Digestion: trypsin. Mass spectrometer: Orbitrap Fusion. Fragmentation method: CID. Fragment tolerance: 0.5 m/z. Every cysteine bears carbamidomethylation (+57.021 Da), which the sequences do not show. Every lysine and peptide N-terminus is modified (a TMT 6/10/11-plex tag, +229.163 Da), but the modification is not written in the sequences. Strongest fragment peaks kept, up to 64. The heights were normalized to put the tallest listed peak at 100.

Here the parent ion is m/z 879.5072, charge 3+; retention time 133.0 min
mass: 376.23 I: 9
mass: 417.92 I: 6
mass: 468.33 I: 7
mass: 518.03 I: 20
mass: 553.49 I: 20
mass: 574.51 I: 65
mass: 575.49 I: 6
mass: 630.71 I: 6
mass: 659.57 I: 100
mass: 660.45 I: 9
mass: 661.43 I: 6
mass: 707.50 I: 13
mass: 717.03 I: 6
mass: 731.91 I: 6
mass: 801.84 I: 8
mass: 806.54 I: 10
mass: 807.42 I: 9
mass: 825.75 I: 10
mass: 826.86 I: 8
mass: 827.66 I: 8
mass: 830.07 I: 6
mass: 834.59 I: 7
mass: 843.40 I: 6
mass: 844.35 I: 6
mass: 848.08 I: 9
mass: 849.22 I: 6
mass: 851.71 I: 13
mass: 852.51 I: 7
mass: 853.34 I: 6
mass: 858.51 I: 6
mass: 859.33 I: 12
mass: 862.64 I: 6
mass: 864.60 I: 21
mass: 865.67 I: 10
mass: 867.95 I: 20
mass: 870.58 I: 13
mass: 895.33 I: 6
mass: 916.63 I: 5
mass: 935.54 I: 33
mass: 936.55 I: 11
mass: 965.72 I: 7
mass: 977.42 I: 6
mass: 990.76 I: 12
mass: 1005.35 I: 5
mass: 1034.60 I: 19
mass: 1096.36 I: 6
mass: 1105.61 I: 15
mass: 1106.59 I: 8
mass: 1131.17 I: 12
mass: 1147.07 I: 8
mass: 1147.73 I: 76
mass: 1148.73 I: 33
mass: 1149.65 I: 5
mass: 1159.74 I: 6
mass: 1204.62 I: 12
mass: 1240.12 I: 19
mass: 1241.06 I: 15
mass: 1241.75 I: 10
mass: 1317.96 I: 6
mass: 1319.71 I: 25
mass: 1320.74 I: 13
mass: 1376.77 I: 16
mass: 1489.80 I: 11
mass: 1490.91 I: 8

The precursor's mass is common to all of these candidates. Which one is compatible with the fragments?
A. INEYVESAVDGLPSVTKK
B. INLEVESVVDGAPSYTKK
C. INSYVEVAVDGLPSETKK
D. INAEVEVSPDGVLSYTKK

Option C. Ion types: b and y; matched: 9 for A, 5 for B, 22 for C and 7 for D.

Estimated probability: 99%
Fragment annotation:
| m/z | ion |
|---|---|
| 376.23 | y1+ |
| 834.59 | y3+ |
| 417.92 | y3++ |
| 1147.73 | y6+ |
| 574.51 | y6++ |
| 1317.96 | y8+ |
| 659.57 | y8++ |
| 717.03 | y9++ |
| 851.71 | y12++ |
| 965.72 | y14++ |
| 707.50 | b4+ |
| 806.54 | b5+ |
| 935.54 | b6+ |
| 1034.60 | b7+ |
| 518.03 | b7++ |
| 1105.61 | b8+ |
| 553.49 | b8++ |
| 1204.62 | b9+ |
| 1319.71 | b10+ |
| 1376.77 | b11+ |
| 1489.80 | b12+ |
| 1131.17 | b17++ |
| 936.55 | b6+ isotope |
| 1106.59 | b8+ isotope |
| 1148.73 | y6+ isotope |
| 1320.74 | b10+ isotope |
| 1490.91 | b12+ isotope |